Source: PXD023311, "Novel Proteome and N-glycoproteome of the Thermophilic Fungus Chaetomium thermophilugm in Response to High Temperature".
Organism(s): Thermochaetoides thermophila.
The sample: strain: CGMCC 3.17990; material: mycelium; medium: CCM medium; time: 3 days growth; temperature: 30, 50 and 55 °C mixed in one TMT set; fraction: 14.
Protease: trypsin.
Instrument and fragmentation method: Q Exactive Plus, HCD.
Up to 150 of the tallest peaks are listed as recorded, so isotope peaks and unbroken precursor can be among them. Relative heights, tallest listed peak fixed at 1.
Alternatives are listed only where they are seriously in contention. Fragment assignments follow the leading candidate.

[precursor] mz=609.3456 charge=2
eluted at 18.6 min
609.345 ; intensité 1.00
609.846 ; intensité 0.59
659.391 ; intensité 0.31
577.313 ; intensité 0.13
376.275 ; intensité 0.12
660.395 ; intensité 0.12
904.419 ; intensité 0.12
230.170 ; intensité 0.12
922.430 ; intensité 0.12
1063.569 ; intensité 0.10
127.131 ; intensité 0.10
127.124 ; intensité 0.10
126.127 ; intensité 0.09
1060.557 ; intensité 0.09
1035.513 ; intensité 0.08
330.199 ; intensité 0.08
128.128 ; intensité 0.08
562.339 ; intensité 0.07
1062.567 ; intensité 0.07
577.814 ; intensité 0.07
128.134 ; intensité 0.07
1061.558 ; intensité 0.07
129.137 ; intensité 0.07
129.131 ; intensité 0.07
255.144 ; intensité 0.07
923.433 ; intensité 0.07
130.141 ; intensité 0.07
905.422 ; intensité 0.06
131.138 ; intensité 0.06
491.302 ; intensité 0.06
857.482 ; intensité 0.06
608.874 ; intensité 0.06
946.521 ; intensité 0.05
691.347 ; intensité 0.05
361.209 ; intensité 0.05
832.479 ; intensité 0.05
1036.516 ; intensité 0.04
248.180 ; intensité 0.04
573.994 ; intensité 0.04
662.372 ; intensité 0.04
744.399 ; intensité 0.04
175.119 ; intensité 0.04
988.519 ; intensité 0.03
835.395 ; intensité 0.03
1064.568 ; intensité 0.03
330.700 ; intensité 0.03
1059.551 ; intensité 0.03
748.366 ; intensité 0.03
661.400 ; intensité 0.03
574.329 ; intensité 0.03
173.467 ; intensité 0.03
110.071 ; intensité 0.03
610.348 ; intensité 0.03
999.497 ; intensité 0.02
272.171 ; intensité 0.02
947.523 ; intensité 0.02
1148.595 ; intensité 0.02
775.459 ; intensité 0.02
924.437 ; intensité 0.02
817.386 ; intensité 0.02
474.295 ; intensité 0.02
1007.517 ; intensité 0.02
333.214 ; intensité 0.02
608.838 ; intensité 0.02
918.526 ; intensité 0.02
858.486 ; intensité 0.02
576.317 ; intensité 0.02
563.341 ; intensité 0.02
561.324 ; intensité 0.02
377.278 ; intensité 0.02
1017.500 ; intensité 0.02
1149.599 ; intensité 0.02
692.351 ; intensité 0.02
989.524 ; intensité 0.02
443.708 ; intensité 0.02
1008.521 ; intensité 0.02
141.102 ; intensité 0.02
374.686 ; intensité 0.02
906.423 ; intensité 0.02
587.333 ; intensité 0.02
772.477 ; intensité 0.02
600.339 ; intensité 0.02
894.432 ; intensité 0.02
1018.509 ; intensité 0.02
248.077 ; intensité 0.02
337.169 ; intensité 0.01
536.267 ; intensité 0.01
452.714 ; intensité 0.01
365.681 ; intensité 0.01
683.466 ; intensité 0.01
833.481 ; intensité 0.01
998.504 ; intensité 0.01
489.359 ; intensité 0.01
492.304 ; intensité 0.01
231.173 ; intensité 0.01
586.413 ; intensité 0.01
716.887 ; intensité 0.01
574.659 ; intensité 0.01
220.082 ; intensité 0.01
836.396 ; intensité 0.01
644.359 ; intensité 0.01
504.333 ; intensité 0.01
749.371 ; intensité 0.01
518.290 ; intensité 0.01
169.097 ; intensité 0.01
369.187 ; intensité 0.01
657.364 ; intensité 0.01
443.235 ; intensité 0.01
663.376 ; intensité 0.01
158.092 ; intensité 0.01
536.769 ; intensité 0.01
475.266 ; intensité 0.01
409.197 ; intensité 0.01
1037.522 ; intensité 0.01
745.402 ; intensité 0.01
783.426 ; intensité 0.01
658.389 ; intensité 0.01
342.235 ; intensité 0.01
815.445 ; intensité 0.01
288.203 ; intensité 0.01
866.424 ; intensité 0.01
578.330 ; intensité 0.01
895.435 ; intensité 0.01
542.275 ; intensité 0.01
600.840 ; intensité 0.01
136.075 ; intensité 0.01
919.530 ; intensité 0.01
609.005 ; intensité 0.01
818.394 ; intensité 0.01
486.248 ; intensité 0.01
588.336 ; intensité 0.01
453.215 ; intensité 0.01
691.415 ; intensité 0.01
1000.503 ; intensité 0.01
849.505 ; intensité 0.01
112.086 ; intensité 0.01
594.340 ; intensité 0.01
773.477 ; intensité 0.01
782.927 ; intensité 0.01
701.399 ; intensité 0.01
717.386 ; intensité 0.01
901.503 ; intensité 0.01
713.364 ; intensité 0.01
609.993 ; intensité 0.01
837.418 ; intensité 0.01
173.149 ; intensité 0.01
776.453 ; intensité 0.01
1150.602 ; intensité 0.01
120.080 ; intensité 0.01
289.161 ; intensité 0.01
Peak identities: 609.345 [prec++]; 609.846 [prec++ iso1]; 230.170 [intact tag]; 127.131 [reporter ion]; 127.124 [reporter ion]; 126.127 [reporter ion]; 128.128 [reporter ion]; 128.134 [reporter ion]; 129.137 [reporter ion]; 129.131 [reporter ion]; 255.144 [y2-NH3]; 130.141 [reporter ion]; 131.138 [reporter ion]; 857.482 [y8]; 946.521 [b7]; 361.209 [b1]; 832.479 [b6]; 662.372 [b4]; 744.399 [y7]; 175.119 [y1]; 610.348 [prec++ iso2]; 272.171 [y2]; 947.523 [b7 iso1]; 775.459 [b5]; 474.295 [b2]; 333.214 [a1]; 918.526 [a7]; 858.486 [y8 iso1]; 561.324 [b3]; 600.339 [prec-H2O++]; 833.481 [b6 iso1]; 231.173 [intact tag iso1]; 644.359 [b4-H2O]; 369.187 [y3-NH3]; 657.364 [y6]; 443.235 [y4]; 663.376 [b4 iso1]; 158.092 [y1-NH3]; 745.402 [y7 iso1]; 600.840 [prec-H2O++ iso1]; 919.530 [a7 iso1]; 112.086 [immonium R-NH3]
Likeliest peptide: [TMT6plex]-MLSTIGNPR
Posterior probability: 0.99
Also possible: none in contention
Calculated mass: 1216.6801 Da
Precursor error: -2.8 ppm
Share of listed intensity explained: 49%
Bonds covered: 8 of 8
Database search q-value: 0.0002
Source protein: Signal peptidase complex catalytic subunit SEC11 (CTHT_0035830, G0S718)
Taxon: Chaetomium thermophilum
Measured neutral mass: 1216.677 Da
Stretches of unproven order: none